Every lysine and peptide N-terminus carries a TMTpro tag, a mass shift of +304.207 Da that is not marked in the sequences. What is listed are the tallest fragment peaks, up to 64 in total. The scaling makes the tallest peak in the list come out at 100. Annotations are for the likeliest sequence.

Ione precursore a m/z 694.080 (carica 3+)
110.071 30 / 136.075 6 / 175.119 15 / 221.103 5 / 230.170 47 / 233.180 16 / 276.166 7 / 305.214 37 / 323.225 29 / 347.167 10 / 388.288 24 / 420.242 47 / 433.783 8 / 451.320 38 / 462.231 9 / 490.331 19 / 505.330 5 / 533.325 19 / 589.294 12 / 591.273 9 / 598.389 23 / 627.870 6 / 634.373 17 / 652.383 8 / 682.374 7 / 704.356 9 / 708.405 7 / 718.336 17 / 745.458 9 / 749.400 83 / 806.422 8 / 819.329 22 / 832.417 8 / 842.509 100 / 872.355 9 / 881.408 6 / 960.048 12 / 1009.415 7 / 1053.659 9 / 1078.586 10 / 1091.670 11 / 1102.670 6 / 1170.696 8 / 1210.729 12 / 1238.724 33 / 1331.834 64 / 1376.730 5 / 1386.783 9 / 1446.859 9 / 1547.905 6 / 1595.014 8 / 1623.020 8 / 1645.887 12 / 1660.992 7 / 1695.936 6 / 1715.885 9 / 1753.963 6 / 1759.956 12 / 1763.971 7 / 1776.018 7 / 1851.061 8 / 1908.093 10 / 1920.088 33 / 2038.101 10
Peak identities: y_1 = 451.320, y_2 = 598.389, y_3 = 745.458, y_4 = 842.509, y_6 = 1331.834, y_7 = 1446.859, y_8 = 1547.905, y_9 = 1660.992, b_1 = 420.242, b_2 = 533.325, b_3 = 634.373, b_4 = 749.400, b_5 = 806.422, b_6 = 1238.724, a_2 = 505.330, a_6 = 1210.729, int(GK) = 490.331, whole tag = 305.214
Possible sequences:
1. DITN[Deamidated]GKPFFK [99%]
Elemental formula: C79[13C]21H157N15[15N]6O25 | Matched intensity: 50% | Bonds covered: 9 of 9 | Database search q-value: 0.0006 | Protein match: Fibrillin-1 (Fbn1, Q61554) | Species: Mus musculus | Measured neutral mass: 2079.218 Da

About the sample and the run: Species of origin: Mus musculus. Experimental condition: strain: C57BL/6J; genotype: wild type; mixed in run: ages 6, 15, 24 and 30 months. Enzyme used for proteolysis: trypsin. Note that the instrument was Orbitrap Fusion Lumos.